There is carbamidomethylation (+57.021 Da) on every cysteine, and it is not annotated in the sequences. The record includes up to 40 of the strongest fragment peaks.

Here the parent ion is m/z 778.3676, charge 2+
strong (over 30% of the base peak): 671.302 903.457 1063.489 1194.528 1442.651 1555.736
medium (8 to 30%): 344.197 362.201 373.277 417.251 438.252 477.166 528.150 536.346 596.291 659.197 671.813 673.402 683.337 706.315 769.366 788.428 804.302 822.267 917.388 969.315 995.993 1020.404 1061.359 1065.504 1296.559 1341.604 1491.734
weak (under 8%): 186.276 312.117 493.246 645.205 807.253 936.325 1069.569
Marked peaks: {"344.197": "b3-18", "362.201": "b3", "373.277": "y3", "493.246": "b4", "528.150": "int CN[Deamidated]DH", "536.346": "y4", "671.302": "y10^2+", "673.402": "y5", "769.366": "precursor-18^2+", "788.428": "y6", "903.457": "y7", "1020.404": "b8", "1063.489": "y8", "1194.528": "y9", "1296.559": "b10", "1341.604": "y10", "1442.651": "y11", "1555.736": "precursor"}
Matches:
  ITFMCN[Deamidated]DHYILK: firm
Calculated mass: 1554.7211 Da
Error: -0.3 ppm
Explained intensity: 73%
Bond coverage: 10 of 11
From protein: C4b-binding protein beta chain (C4BPB, P20851)
Residues: 103-114
Taxon: Homo sapiens
Measured neutral mass: 1554.721 Da
Residues the ladder does not order: L11-K12

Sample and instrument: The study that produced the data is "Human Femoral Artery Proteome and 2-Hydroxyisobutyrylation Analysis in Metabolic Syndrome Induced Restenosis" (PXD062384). The origin of the sample is Homo sapiens. The protease here was trypsin. Which instrument? timsTOF Pro. Fragment m/z values are singly charged equivalents where a charge could be assigned, and as recorded otherwise.